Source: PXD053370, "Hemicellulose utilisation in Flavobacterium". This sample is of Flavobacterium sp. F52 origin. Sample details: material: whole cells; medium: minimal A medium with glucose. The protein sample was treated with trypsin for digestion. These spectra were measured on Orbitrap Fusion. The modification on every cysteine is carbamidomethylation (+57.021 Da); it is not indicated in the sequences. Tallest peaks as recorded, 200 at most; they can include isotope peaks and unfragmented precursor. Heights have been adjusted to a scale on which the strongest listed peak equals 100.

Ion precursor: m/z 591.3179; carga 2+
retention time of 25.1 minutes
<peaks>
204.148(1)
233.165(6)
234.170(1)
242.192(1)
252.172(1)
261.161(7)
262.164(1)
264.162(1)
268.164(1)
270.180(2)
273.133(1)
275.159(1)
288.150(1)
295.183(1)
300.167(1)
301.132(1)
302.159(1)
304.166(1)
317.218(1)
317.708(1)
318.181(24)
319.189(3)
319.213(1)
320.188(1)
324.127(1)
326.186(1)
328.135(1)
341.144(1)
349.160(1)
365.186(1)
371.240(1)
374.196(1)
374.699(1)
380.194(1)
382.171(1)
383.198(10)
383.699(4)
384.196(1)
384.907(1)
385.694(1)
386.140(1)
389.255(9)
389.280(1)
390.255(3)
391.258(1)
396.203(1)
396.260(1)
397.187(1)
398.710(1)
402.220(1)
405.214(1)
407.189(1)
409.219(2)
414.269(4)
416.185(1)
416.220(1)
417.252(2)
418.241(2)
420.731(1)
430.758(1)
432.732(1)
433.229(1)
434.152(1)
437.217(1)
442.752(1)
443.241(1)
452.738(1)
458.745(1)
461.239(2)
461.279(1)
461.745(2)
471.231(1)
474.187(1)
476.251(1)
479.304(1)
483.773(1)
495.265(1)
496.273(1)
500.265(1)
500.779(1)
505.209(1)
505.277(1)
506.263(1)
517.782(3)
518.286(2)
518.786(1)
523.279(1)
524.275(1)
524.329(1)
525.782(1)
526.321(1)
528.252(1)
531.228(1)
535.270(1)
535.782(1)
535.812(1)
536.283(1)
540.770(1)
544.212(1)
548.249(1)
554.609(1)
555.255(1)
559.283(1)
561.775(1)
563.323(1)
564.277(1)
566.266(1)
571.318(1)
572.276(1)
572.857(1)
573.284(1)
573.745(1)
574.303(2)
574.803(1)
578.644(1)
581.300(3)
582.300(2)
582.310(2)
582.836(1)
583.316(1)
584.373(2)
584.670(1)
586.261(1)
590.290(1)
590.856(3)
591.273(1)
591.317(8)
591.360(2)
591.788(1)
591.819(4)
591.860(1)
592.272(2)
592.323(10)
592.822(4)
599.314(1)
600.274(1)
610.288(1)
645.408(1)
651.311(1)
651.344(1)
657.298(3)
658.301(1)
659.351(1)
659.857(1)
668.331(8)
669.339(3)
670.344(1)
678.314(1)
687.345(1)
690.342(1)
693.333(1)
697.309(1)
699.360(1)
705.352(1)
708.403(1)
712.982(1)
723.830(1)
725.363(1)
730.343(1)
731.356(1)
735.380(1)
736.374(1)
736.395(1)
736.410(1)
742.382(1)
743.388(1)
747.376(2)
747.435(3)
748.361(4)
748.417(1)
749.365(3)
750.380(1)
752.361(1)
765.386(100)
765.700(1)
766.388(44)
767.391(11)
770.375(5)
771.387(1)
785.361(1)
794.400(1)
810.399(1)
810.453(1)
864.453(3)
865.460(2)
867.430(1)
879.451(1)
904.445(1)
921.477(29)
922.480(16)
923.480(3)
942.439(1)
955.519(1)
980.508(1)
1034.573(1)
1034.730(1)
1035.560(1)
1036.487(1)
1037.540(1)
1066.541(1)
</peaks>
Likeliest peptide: FLGVPSYKDR (confidence 0.99)
PTMs: none | Molecular formula: C55H84N14O15 | Calculated monoisotopic mass: 1180.6241 Da | Bonds covered: 7 of 9 | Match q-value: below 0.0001
Fragment ions: 233.165: a2 | 234.170: a2 M+1 | 261.161: b2 | 262.164: b2 M+1 | 270.180: int(LGV) | 300.167: b3-18 | 318.181: b3 | 374.196: y6-18^2 | 374.699: y6-18^2 M+1 | 383.198: y6^2 | 383.699: y6^2 M+1 | 389.255: a4 | 390.255: a4 M+1 | 391.258: a4 M+2 | 407.189: int(YKD) | 417.252: b4 | 418.241: y3 | 432.732: y7^2 | 433.229: y7^2 M+1 | 461.239: y8^2 | 461.745: y8^2 M+1 | 476.251: int(PSYK) | 495.265: b9-18^2 | 517.782: y9^2 | 518.286: y9^2 M+1 | 518.786: y9^2 M+2 | 564.277: y4-17 | 581.300: y4 | 582.300: y4 M+1 | 591.273: int(PSYKD) | 591.317: prec^2 | 591.819: prec^2 M+1 | 651.311: y5-17 | 668.331: y5 | 669.339: y5 M+1 | 670.344: y5 M+2 | 747.376: y6-18 | 748.361: y6-17 | 749.365: y6-17 M+1 | 765.386: y6 | 766.388: y6 M+1 | 767.391: y6 M+2 | 864.453: y7 | 865.460: y7 M+1 | 904.445: y8-17 | 921.477: y8 | 922.480: y8 M+1 | 923.480: y8 M+2 | 1034.573: y9